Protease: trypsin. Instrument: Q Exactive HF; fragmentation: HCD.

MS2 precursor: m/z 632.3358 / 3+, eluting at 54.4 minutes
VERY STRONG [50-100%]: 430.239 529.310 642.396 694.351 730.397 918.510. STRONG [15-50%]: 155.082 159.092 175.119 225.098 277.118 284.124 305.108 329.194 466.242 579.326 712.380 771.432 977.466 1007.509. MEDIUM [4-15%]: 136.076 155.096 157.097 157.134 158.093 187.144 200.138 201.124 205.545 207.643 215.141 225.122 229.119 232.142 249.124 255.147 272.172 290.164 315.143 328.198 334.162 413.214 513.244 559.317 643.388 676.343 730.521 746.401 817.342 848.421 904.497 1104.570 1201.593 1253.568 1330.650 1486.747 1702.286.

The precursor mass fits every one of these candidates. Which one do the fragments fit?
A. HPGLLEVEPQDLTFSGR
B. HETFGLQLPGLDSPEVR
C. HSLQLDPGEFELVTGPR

C, sequence HSLQLDPGEFELVTGPR.

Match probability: 0.90
Peak labels:
* 175.12 = y1
* 272.17 = y2
* 329.19 = y3
* 430.24 = y4
* 529.31 = y5
* 642.40 = y6
* 771.43 = y7
* 918.51 = y8
* 1104.57 = y10
* 225.10 = b2
* 466.24 = b4
* 579.33 = b5
* 290.16 = b5^2
* 694.35 = b6
* 848.42 = b8
* 977.47 = b9
* 1253.57 = b11
* 158.09 = y1-NH3
* 255.15 = y2-NH3
* 413.21 = y4-NH3
* 676.34 = b6-H2O
* 155.08 = int(PG)
* 201.12 = int(SL)
* 229.12 = int(LD)
* 249.12 = int(EF-CO)
* 277.12 = int(EF)
* 284.12 = int(PGE)